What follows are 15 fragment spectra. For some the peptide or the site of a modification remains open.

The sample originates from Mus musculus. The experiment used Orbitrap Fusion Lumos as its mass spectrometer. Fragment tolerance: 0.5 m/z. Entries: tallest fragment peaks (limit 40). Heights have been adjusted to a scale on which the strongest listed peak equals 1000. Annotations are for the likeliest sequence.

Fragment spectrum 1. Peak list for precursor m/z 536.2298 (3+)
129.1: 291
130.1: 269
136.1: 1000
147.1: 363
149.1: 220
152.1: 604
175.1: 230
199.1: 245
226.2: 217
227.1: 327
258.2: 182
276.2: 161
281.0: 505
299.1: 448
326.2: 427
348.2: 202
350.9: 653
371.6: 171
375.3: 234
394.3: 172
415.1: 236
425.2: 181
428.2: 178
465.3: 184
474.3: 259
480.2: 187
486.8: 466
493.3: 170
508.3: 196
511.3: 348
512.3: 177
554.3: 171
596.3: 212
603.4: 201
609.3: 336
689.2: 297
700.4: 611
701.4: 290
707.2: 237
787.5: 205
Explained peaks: 147.1: y1 +K; 276.2: y2 +E; 375.3: y3 +V; 474.3: y4 +V; 603.4: y5 +E; 700.4: y6 +P; 350.9: y6++; 787.5: y7 +S; 394.3: y7++; 707.2: b5; 258.2: y2-H2O; 226.2: b2-H3PO4; 480.2: b4-H3PO4; 609.3: b5-H3PO4; 689.2: b5-H2O; 129.1: y1-H2O or a1; 701.4: y6 isotope
Best match: RS[Phospho]S[Phospho]SELSPEVVEK (medium) or RS[Phospho]SS[Phospho]ELSPEVVEK (very low) or RSS[Phospho]S[Phospho]ELSPEVVEK (very low)
Precursor neutral mass: 1605.668 Da

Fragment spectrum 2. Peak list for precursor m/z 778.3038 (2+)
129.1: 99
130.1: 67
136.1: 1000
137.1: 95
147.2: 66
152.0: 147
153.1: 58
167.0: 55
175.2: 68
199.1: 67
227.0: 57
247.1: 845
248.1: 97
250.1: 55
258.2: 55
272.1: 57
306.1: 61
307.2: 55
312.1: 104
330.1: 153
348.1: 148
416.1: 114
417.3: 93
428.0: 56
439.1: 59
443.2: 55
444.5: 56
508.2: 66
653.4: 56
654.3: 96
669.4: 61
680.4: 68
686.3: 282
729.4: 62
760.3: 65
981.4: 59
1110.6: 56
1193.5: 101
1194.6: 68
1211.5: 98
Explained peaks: none
Best match: no reliable match
Precursor neutral mass: 1554.593 Da

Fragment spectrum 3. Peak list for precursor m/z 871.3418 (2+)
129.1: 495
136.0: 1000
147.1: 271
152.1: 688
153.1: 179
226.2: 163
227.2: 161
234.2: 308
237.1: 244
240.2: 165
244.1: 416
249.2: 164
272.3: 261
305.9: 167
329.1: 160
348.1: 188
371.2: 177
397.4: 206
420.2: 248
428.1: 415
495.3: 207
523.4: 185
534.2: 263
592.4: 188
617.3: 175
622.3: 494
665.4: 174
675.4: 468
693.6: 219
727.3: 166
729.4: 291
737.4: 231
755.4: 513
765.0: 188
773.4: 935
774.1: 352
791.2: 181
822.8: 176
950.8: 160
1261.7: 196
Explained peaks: none
Best match: no peptide assigned
Precursor neutral mass: 1740.669 Da

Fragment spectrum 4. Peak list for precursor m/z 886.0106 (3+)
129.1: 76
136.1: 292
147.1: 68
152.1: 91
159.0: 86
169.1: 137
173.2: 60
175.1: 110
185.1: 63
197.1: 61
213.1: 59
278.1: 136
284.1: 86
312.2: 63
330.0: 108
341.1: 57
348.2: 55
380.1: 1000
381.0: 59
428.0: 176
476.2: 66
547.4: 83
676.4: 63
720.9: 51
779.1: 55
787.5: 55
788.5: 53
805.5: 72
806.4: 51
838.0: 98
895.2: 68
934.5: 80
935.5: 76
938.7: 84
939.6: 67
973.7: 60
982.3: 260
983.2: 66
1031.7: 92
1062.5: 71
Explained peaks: none
Best match: unidentified
Precursor neutral mass: 2655.010 Da

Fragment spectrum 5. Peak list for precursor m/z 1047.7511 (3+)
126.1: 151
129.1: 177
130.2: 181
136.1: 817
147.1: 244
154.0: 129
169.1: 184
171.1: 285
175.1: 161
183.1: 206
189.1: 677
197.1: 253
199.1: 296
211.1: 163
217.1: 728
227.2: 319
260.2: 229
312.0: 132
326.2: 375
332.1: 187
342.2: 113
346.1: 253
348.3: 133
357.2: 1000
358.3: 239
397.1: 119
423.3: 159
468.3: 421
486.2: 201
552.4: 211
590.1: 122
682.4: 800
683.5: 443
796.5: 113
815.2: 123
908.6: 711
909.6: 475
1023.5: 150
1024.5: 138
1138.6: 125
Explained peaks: none
Best match: unidentified
Precursor neutral mass: 3140.231 Da

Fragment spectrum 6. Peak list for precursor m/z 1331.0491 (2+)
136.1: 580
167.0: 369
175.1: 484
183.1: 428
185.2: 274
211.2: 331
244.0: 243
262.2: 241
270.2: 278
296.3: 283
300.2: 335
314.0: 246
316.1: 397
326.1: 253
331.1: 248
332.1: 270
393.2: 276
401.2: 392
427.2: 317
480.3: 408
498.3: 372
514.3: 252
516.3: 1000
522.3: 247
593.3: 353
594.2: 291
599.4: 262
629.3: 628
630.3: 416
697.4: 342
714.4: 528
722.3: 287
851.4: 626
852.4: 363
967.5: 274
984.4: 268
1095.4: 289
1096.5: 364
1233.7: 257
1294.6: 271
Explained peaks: 175.1: y1 +R; 262.2: y2 +S; 393.2: y3 +M; 522.3: y4 +E; 593.3: y5 +A; 722.3: y6 +E; 851.4: y7 +E; 1095.4: y9 +ED; 211.2: b2 +LP; 427.2: b4 +SE; 514.3: b5 +S; 629.3: b6 +D; 984.4: b9 +LLE; 183.1: a2; 270.2: a3; 967.5: y17-H3PO4++ or b9-NH3; 852.4: y7 isotope
Best match: LPSESDLLEGEVT[Phospho]DEDEEAEMSR as its M+1 isotope (high)
Modified residues: phosphorylation on T13; Precursor neutral mass: 2660.084 Da (M+1 peak)

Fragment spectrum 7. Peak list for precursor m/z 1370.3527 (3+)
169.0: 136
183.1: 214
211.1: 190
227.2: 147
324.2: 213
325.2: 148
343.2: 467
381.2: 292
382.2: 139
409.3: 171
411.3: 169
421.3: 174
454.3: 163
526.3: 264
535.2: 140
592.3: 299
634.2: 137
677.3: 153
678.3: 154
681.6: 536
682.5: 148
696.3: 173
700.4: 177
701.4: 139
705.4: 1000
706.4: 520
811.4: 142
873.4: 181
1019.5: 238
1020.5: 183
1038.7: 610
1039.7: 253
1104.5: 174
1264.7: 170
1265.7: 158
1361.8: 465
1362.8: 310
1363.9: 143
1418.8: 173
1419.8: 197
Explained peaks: none
Best match: no reliable match
Precursor neutral mass: 4108.036 Da

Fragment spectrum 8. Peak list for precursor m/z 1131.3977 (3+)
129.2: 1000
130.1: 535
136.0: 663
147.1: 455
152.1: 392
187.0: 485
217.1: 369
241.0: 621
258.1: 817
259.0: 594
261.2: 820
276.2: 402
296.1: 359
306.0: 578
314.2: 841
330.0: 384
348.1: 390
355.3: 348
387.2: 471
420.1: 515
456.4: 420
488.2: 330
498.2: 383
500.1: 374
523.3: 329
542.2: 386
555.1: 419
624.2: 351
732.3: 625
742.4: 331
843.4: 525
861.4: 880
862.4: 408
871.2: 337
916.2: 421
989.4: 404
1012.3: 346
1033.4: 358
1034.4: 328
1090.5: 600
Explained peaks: none
Best match: none found
Precursor neutral mass: 3391.171 Da

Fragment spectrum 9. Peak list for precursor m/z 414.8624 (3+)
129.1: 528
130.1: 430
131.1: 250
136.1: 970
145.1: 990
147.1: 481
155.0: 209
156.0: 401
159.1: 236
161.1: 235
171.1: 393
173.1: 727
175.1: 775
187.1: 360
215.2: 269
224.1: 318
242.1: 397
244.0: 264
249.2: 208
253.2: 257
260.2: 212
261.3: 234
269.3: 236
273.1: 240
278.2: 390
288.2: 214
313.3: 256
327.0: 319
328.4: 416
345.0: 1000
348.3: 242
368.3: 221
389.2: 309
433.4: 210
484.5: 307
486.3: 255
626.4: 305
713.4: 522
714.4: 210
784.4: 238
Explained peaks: 175.1: y1 +R; 288.2: y2 +L; 389.2: y3 +T; 486.3: y4 +P; 173.1: b2 +TA; 260.2: b6++; 784.4: y8-H3PO4; 155.0: b2-H2O; 145.1: a2
Best match: TATSASAS[Phospho]PTLR (fairly high)
Modified residues: phosphorylation on S8; Precursor neutral mass: 1241.565 Da

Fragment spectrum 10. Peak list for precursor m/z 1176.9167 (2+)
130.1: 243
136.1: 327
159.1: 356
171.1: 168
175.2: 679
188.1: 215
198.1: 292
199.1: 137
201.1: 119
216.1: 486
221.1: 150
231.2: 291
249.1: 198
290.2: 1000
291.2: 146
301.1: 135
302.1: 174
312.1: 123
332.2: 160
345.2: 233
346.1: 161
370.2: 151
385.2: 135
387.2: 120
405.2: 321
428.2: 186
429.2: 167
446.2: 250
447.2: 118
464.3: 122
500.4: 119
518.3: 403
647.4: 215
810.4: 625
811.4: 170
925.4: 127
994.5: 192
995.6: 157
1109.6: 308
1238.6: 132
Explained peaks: 175.2: y1 +R; 290.2: y2 +D; 405.2: y3 +D; 518.3: y4 +I; 647.4: y5 +E; 810.4: y6 +Y; 925.4: y7 +D; 216.1: b2 +NT; 464.3: b4 +FT; 387.2: y3-H2O; 500.4: y4-H2O; 994.5: y8-H3PO4; 1109.6: y9-H3PO4; 1238.6: y10-H3PO4; 198.1: b2-H2O; 345.2: b3-H2O; 446.2: b4-H2O; 188.1: a2; 136.1: imm(Y); 159.1: imm(W); 811.4: y6 isotope
Best match: NTFTAWS[Phospho]EEDS[Phospho]DYEIDDR (high)
Modified residues: phosphorylation on S7 and phosphorylation on S11; Precursor neutral mass: 2351.819 Da

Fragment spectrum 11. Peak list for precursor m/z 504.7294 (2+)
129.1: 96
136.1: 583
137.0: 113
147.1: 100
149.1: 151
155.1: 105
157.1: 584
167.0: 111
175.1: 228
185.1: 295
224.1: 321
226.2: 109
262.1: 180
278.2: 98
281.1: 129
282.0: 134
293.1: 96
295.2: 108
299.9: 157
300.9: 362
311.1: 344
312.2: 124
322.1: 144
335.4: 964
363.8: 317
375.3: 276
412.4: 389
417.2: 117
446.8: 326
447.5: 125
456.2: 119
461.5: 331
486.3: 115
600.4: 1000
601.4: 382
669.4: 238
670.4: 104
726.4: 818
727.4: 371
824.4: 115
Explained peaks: 175.1: y1 +R; 262.1: y2 +S; 375.3: y3 +L; 600.4: y5 +PQ; 300.9: y5++; 824.4: y7 +GS[Phospho]; 461.5: y8++ +P; 185.1: b2 +SP; 486.3: y4-NH3; 669.4: y6-H3PO4; 335.4: y6-H3PO4++; 726.4: y7-H3PO4; 363.8: y7-H3PO4++; 167.0: b2-H2O; 224.1: b3-H2O; 311.1: b4-H3PO4; 157.1: a2; 412.4: y8-H3PO4++ or y7++; 456.2: parent-H3PO4++; 601.4: y5 isotope; 670.4: y6-H3PO4 isotope; 727.4: y7-H3PO4 isotope
Best match: SPGS[Phospho]PQLSR (high)
Modified residues: phosphorylation on S4; Precursor neutral mass: 1007.444 Da

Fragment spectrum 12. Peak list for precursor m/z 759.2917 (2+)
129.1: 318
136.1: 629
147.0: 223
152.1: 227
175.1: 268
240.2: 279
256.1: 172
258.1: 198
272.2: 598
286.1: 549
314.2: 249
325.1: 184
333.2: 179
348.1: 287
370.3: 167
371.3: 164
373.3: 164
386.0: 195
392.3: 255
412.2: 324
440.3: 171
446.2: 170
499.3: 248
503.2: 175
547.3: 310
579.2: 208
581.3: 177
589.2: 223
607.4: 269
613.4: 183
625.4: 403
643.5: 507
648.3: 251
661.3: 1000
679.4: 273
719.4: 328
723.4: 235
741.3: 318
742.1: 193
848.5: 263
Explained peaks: none
Best match: no reliable match
Precursor neutral mass: 1516.569 Da

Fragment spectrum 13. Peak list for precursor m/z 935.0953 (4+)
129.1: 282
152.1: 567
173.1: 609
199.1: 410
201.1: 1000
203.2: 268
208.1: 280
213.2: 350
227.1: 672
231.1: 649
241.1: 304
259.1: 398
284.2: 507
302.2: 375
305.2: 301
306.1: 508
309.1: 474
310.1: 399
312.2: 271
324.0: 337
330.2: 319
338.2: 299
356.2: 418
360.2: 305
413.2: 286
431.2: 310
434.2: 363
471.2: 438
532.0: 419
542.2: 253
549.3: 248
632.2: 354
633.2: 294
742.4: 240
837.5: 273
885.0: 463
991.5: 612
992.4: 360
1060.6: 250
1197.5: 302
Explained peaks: none
Best match: unidentified
Precursor neutral mass: 3736.352 Da

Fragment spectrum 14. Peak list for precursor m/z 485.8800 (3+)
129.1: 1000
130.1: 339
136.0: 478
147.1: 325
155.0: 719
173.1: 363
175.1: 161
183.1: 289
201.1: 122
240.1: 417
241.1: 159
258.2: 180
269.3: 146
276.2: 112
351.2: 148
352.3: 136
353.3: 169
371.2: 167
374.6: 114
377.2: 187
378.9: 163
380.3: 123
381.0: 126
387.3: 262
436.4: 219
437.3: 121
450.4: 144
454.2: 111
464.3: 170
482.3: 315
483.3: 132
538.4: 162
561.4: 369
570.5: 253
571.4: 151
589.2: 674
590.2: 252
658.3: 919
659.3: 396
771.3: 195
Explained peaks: 147.1: y1 +K; 276.2: y2 +E; 377.2: y3 +T; 378.9: y6++ +PS[Phospho]D; 201.1: b2 +EA; 351.2: b6++; 129.1: y1-H2O; 258.2: y2-H2O; 771.3: y7-H3PO4; 450.4: y8-H3PO4++; 183.1: b2-H2O; 173.1: a2
Best match: EAEEKLPS[Phospho]DTEK (fairly high)
Modified residues: phosphorylation on S8; Precursor neutral mass: 1454.618 Da

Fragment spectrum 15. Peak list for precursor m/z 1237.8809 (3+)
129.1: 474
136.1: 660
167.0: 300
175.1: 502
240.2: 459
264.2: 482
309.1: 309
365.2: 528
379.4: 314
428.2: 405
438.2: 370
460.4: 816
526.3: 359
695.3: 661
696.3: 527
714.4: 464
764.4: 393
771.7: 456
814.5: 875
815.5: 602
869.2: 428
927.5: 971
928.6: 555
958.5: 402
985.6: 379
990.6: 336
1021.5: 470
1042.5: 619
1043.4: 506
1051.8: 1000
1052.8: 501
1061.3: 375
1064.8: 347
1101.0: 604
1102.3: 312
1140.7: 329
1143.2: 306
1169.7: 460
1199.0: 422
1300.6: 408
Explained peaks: none
Best match: unidentified
Precursor neutral mass: 3710.621 Da